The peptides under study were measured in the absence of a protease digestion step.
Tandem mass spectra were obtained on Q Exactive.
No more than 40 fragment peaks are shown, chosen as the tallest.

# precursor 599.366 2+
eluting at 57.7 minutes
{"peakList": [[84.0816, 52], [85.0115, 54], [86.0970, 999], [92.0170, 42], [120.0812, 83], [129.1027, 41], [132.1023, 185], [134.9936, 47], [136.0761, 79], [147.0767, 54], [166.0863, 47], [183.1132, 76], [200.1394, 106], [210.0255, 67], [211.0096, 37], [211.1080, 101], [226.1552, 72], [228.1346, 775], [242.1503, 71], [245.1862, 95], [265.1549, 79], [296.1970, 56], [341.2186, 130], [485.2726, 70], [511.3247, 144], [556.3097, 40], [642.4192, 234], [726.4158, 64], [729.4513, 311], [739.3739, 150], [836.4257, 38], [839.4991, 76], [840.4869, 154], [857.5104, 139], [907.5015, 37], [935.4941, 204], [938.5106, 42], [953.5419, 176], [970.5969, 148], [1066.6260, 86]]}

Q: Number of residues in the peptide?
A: 11 residues long.

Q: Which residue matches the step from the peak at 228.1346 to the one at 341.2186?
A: The difference is 113.0840, which corresponds to leucine or isoleucine (L/I), residue mass 113.0841.

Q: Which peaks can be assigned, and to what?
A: 84.0816 [imm K-NH3]; 86.0970 [imm L/I]; 132.1023 [y1]; 200.1394 [a2]; 211.1080 [b2-NH3]; 226.1552 [int. PK]; 228.1346 [b2]; 242.1503 [int. IQ]; 245.1862 [y2]; 341.2186 [b3]; 511.3247 [int. PKTAL]; 556.3097 [b5]; 642.4192 [y6]; 729.4513 [y7]; 839.4991 [y8-H2O]; 840.4869 [y8-NH3]; 857.5104 [y8]; 953.5419 [b9]; 970.5969 [y9]; 1066.6260 [b10]

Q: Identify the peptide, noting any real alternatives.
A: LNIQSPKTALL, probability 99%